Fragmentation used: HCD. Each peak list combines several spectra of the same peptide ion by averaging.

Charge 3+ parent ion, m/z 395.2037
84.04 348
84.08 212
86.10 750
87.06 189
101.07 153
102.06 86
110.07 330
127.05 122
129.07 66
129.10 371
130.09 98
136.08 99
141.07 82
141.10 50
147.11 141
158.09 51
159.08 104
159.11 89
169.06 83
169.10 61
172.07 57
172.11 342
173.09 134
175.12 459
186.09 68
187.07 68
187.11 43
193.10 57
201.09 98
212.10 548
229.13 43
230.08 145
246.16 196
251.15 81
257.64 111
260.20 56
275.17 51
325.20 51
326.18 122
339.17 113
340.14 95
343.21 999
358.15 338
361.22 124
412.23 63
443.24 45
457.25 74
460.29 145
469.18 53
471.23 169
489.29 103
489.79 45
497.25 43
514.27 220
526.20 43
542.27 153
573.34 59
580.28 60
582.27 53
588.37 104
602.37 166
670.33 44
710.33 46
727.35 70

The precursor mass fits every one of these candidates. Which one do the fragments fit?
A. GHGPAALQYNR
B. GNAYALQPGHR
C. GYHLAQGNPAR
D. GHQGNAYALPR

Choose C, GYHLAQGNPAR. A count of matched b and y ions gives 2 for A, 3 for B, 13 for C and 1 for D.

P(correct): 0.99
Marked peaks: 84.04: imm Q-NH3; 86.10: imm L/I; 87.06: imm N; 101.07: imm Q; 110.07: imm H; 136.08: imm Y; 141.10: int. PA-CO; 158.09: y1-NH3+; 169.10: int. PA; 172.07: int. GN; 172.11: y3++; 175.12: y1+; 186.09: int. QG; 193.10: a2+; 212.10: int. NP; 229.13: y4++; 246.16: y2+; 251.15: int. HL; 257.64: y5++; 325.20: y3-H2O+; 326.18: y3-NH3+; 340.14: b3-H2O+; 343.21: y3+; 358.15: b3+; 443.24: a4+; 457.25: y4+; 471.23: b4+; 497.25: y5-NH3+; 514.27: y5+; 542.27: b5+; 670.33: b6+; 710.33: b7-NH3+; 727.35: b7+